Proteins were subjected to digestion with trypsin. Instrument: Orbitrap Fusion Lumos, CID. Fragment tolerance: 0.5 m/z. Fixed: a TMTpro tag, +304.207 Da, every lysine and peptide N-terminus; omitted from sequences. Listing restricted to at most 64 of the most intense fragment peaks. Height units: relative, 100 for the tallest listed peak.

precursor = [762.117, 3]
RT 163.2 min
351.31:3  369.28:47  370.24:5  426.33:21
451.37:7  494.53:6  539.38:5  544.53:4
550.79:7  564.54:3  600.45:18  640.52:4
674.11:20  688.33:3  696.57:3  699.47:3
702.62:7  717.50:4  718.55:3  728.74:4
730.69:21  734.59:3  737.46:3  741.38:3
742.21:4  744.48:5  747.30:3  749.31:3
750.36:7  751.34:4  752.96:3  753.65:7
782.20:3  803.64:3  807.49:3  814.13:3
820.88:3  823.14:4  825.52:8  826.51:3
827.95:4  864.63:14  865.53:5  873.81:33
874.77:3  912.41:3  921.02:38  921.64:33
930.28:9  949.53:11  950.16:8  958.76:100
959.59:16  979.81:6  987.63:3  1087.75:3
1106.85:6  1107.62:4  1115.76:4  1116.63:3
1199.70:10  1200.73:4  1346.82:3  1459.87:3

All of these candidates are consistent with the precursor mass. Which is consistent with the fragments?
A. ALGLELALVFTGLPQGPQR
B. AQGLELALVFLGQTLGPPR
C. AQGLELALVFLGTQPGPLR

Answer: B
b and y ions matched to peaks: 5 for A, 12 for B and 9 for C.

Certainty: 99%
Explained peaks:
369.28: y3
426.33: y4
539.38: y5
825.52: y8
803.64: b5
987.63: b7
1199.70: b9
600.45: b9^2
1346.82: b10
674.11: b10^2
1459.87: b11
730.69: b11^2
823.14: b13^2
873.81: b14^2
930.28: b15^2
958.76: b16^2
351.31: y3-H2O
807.49: y8-H2O
864.63: b14-H2O^2
921.02: b15-H2O^2
949.53: b16-H2O^2
370.24: y3+i
826.51: y8+i
1200.73: b9+i